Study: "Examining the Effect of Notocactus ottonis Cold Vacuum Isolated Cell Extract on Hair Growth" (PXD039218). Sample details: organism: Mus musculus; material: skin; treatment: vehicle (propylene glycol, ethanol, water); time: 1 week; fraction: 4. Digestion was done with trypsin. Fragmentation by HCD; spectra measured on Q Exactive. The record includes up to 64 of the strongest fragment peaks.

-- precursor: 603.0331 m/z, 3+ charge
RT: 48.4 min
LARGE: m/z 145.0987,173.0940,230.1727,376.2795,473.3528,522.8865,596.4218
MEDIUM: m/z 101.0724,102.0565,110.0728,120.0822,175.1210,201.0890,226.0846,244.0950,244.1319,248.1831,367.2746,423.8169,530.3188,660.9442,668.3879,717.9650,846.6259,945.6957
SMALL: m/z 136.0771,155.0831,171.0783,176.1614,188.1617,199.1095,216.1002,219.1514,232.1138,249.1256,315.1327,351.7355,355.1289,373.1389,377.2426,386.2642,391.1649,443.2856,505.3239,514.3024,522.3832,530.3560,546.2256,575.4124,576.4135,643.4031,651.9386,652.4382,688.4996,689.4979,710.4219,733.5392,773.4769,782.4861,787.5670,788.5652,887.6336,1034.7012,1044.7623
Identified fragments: 376.28 = y1 | 733.54 = y2 | 367.27 = y2(2+) | 846.63 = y3 | 423.82 = y3(2+) | 945.70 = y4 | 473.35 = y4(2+) | 1044.76 = y5 | 522.89 = y5(2+) | 596.42 = y6(2+) | 660.94 = y7(2+) | 717.97 = y8(2+) | 782.49 = y9(2+) | 173.09 = b2 | 244.13 = b3 | 651.94 = y7-H2O(2+) | 773.48 = y9-H2O(2+) | 155.08 = b2-H2O | 145.10 = a2 | 201.09 = int. AE | 216.10 = int. EN-CO | 226.08 = int. EN-H2O | 244.10 = int. EN | 315.13 = int. AEN | 355.13 = int. ENE-H2O | 373.14 = int. ENE | 391.16 = int. NEF | 102.06 = imm(E) | 120.08 = imm(F) | 230.17 = whole tag | 652.44 = y7-H2O(2+) isotope
Match: TAAENEFVVLK[TMT6plex]K[TMT6plex] (99%)
Modifications: a TMT 6/10/11-plex tag on K11 and a TMT 6/10/11-plex tag on K12; Molecular formula: C77[13C]8H141N17[15N]2O23; Mass error: +6.5 ppm; Share of listed intensity explained: 75%; Backbone bonds with an ion: 10 of 11; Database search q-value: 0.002; Precursor neutral mass: 1806.077 Da; Order taken from the database: T1-A2